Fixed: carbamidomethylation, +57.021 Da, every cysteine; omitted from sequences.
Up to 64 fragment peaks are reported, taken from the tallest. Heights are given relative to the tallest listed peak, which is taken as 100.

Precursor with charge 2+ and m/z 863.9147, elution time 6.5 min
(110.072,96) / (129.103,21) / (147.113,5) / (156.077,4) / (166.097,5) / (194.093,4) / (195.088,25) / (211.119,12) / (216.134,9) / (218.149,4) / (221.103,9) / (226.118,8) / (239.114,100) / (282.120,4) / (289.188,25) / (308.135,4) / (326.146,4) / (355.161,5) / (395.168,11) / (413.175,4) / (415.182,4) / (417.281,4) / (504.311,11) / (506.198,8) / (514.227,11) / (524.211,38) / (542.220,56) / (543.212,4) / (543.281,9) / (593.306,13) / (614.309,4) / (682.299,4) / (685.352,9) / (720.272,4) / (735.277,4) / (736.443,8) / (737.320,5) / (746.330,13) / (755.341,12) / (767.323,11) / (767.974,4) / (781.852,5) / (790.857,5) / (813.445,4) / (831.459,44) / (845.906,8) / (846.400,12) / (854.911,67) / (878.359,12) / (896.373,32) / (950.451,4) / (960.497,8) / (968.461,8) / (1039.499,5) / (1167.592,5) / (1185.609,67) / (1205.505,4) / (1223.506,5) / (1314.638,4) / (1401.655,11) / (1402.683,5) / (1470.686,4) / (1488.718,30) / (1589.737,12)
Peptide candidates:
- HTSSEPQEPTESKAAK (99%)
Modified residues: none
Formula: C71H115N21O29
Precursor error: -1.2 ppm
Intensity explained: 84%
Cleavages seen: 12 of 15
Organism: Homo sapiens
Annotated peaks: 110.072: H immonium; 129.103: y1-18; 147.113: y1; 211.119: a2; 216.134: int SK; 218.149: y2; 221.103: b2-18; 226.118: int PQ; 239.114: b2; 289.188: y3; 308.135: b3-18; 326.146: b3; 355.161: int EPQ; 395.168: b4-18; 413.175: b4; 415.182: int PTES; 417.281: y4; 504.311: y5; 514.227: a5; 524.211: b5-18; 542.220: b5; 593.306: y11^2; 614.309: int PTESKA; 682.299: int PQEPTE; 746.330: b14-18^2; 755.341: b14^2; 767.323: b7; 781.852: b15-18^2; 790.857: b15^2; 813.445: y8-18; 831.459: y8; 854.911: parent-18^2; 878.359: b8-18; 896.373: b8; 960.497: y9; 1167.592: y11-18; 1185.609: y11; 1205.505: b11-18; 1223.506: b11; 1314.638: y12; 1470.686: y14-18; 1488.718: y14; 1589.737: y15

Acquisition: Taxon: Homo sapiens. The sample: material: ejaculated spermatozoa. Cleaved with trypsin. The spectra were recorded with HCD fragmentation.